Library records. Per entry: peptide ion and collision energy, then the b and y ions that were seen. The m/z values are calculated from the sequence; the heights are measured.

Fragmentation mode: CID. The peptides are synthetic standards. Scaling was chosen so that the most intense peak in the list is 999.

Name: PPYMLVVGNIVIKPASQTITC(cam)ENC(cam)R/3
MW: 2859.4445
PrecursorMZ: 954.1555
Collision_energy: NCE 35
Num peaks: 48
358.18 50 b3
449.19 30 y3
489.22 50 b4
527.23 20 y8²⁺
578.24 40 y4
591.26 20 y9²⁺
602.30 120 b5
634.77 20 y10²⁺
670.29 30 y11²⁺
701.37 250 b6
718.82 180 y12²⁺
738.27 120 y5
761.45 80 b14²⁺
782.86 170 y13²⁺
796.97 50 b15²⁺
800.44 220 b7
839.31 310 y6
840.48 180 b16²⁺
857.46 80 b8
888.94 130 y15²⁺
904.51 80 b17²⁺
945.48 190 y16²⁺
971.50 200 b9
1002.50 80 y17²⁺
1011.58 60 b19²⁺
1031.01 140 y18²⁺
1053.45 190 y8
1062.10 50 b20²⁺
1080.55 230 y19²⁺
1084.59 250 b10
1130.08 170 y20²⁺
1181.50 110 y9
1183.65 290 b11
1186.62 140 y21²⁺
1206.64 40 b22²⁺
1252.15 110 y22²⁺
1263.66 40 b23²⁺
1268.54 160 y10
1296.74 240 b12
1333.68 60 y23²⁺
1339.57 60 y11
1343.67 50 b24²⁺
1382.20 80 y24²⁺
1424.83 60 b13
1436.63 999 y12
1564.72 90 y13
1677.80 50 y14
1679.96 10 b16

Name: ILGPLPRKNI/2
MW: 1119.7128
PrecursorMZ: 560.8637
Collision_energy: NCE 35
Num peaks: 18
227.18 20 b2
284.20 20 b3
314.20 10 y5²⁺
374.24 10 y3
381.25 20 b4
419.27 120 y7²⁺
438.29 20 b8²⁺
447.78 999 y8²⁺
494.33 10 b5
495.32 150 b9²⁺
504.32 629 y9²⁺
530.34 30 y4
627.39 160 y5
740.48 20 y6
837.53 70 y7
875.58 40 b8
894.55 230 y8
1007.64 10 y9

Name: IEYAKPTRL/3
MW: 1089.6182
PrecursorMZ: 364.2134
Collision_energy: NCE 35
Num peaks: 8
243.13 210 b2
303.17 10 b5²⁺
307.70 30 y5²⁺
343.22 30 y6²⁺
424.75 999 y7²⁺
480.27 70 b8²⁺
486.30 60 y4
489.27 509 y8²⁺

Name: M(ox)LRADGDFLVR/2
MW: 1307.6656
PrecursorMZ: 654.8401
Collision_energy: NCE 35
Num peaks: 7
534.34 999 y4
603.29 300 b5
706.39 400 y6
775.34 649 b7
892.45 100 y8
1035.49 50 b9
1134.56 100 b10

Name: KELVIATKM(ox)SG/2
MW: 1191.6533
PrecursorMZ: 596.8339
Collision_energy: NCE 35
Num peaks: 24
258.14 57 b2
292.19 45 b5²⁺
310.11 68 y3
327.71 11 b6²⁺
371.23 68 b3
411.72 23 y8²⁺
438.20 102 y4
442.28 45 b8²⁺
468.27 11 y9²⁺
470.30 159 b4
515.80 125 b9²⁺
532.79 136 y10²⁺
539.25 159 y5
559.32 999 b10²⁺
583.38 193 b5
610.29 238 y6
654.42 102 b6
723.37 318 y7
755.47 114 b7
822.44 102 y8
883.56 250 b8
935.52 170 y9
1030.60 57 b9
1064.57 170 y10

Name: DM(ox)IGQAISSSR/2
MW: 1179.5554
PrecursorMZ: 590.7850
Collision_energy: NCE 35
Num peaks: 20
175.12 72 y1
262.15 29 y2
263.07 174 b2
349.18 72 y3
376.15 116 b3
403.21 14 y8²⁺
433.18 43 b4
436.22 376 y4
533.27 999 y10²⁺
549.30 159 y5
561.23 87 b5
620.34 159 y6
632.27 87 b6
745.35 188 b7
748.39 72 y7
805.42 521 y8
832.39 29 b8
918.50 203 y9
919.42 87 b9
1006.45 72 b10

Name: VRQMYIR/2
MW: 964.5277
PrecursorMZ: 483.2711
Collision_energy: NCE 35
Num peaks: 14
175.12 490 y1
256.18 190 b2
258.14 10 b4²⁺
288.20 100 y2
339.67 40 b5²⁺
384.24 50 b3
396.22 20 b6²⁺
433.74 190 y6²⁺
451.27 290 y3
515.28 160 b4
582.31 300 y4
678.34 599 b5
710.37 949 y5
791.42 999 b6

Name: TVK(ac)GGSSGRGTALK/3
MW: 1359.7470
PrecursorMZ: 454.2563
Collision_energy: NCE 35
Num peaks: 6
201.12 60 b2
371.23 40 b3
467.26 10 y10²⁺
495.77 210 y11²⁺
580.82 999 y12²⁺
630.36 10 y13²⁺